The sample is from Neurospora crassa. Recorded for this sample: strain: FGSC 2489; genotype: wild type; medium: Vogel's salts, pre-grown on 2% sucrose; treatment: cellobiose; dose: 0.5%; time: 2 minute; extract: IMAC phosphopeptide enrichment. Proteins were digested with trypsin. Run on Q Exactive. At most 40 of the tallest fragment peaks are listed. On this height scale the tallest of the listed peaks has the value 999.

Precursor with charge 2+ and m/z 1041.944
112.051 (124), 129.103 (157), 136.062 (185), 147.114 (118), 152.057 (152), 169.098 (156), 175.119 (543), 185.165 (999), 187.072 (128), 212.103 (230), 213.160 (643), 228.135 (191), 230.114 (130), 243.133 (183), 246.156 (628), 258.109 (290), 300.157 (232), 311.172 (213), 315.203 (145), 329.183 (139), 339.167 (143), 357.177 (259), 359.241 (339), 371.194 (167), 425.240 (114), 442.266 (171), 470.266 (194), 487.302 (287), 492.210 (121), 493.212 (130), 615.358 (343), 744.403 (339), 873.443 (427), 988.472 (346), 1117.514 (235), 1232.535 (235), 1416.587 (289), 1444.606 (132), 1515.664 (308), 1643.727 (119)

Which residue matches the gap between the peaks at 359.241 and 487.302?
Observed 128.061, residue mass 128.059, matched to glutamine (Q).

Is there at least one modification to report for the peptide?
Yes, it bears phosphorylation on S7.

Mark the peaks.
y1: 175.119
a2: 185.165
int. EG: 187.072
b2: 213.160
int. GAV: 228.135
int. EQ-28: 230.114
int. LE: 243.133
y2: 246.156
int. EQ: 258.109
int. LEG: 300.157
int. EGAV: 357.177
y3: 359.241
int. LEGA: 371.194
a5: 442.266
b5: 470.266
y4: 487.302
y5: 615.358
y6: 744.403
y7: 873.443
y8: 988.472
y9: 1117.514
y10: 1232.535
y12-98: 1416.587
y13-98: 1515.664
y15-98: 1643.727

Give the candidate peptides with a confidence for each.
VLEGAVS[+79.9663]DDEDEEQQIAR
Posterior probability: 99%

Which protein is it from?
Origin recognition complex subunit 2 (NCU01370, Q1K711), residues 156 to 173.

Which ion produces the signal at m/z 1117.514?
The peak at m/z 1117.514 is y9: the last 9 residues (EDEEQQIAR), charge 1+.